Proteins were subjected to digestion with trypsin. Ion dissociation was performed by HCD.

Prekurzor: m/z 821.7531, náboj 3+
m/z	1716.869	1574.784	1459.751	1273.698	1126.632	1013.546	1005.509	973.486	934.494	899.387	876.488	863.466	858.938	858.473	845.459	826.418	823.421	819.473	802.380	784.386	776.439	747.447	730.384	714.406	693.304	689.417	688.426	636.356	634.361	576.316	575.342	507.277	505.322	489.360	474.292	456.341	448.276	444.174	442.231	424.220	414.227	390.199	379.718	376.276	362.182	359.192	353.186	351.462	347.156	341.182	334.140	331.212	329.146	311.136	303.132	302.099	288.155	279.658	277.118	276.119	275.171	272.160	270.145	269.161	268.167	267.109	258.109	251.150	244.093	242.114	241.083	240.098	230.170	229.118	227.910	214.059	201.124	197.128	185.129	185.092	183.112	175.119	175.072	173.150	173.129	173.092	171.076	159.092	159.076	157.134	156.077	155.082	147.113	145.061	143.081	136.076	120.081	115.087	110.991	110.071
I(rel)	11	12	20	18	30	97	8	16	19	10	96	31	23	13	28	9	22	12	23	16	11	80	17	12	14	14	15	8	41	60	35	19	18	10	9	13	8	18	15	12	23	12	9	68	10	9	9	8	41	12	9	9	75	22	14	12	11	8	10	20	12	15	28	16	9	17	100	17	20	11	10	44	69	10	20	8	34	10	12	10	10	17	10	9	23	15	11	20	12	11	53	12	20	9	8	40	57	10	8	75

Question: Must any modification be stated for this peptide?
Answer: Modified: yes (a TMT 6/10/11-plex tag on K21).

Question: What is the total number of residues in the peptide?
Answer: 21 residues long.

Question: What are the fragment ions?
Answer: 376.276 -> y1+ +K[TMT6plex], 505.322 -> y2+ +E, 634.361 -> y3+ +E, 747.447 -> y4+ +L, 876.488 -> y5+ +E, 1013.546 -> y6+ +H, 507.277 -> y6++, 1126.632 -> y7+ +L, 1273.698 -> y8+ +F, 1459.751 -> y10+ +GE, 730.384 -> y10++, 1574.784 -> y11+ +D, 823.421 -> y12++ +A, 1716.869 -> y13+ +A, 858.938 -> y13++, 175.072 -> b2+ +SS, 276.119 -> b3+ +T, 347.156 -> b4+ +A, 858.473 -> y5-H2O+, 258.109 -> b3-H2O+, 329.146 -> b4-H2O+, 442.231 -> b5-H2O+, 115.087 -> internal AA-CO, 143.081 -> internal AA, 155.082 -> internal TA-H2O, 157.134 -> internal AI-CO, 173.092 -> internal TA, 173.129 -> internal IS-CO, 183.112 -> internal IS-H2O, 185.129 -> internal AI, 201.124 -> internal IS, 244.093 -> internal ADG, 251.150 -> internal LH, 267.109 -> internal HE, 270.145 -> internal ISS-H2O, 272.160 -> internal AIS, 277.118 -> internal EF, 288.155 -> internal ISS, 302.099 -> internal DGE, 334.140 -> internal GEF, 359.192 -> internal AISS, 390.199 -> internal EFL, 110.071 -> Imm-H, 120.081 -> Imm-F, 230.170 -> cleaved tag

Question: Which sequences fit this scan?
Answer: SSTAISSIAADGEFLHELEEK[TMT6plex]
Match confidence: 99%
Other possibilities: n/a

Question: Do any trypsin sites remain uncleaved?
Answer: Missed cleavages: none.

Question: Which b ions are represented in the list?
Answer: b2, b3 and b4.

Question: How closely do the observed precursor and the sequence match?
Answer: The error is -0.2 ppm relative to the theoretical m/z of 821.7533.

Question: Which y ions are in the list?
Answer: y1, y2, y3, y4, y5, y6, y7, y8, y10, y11, y12 and y13.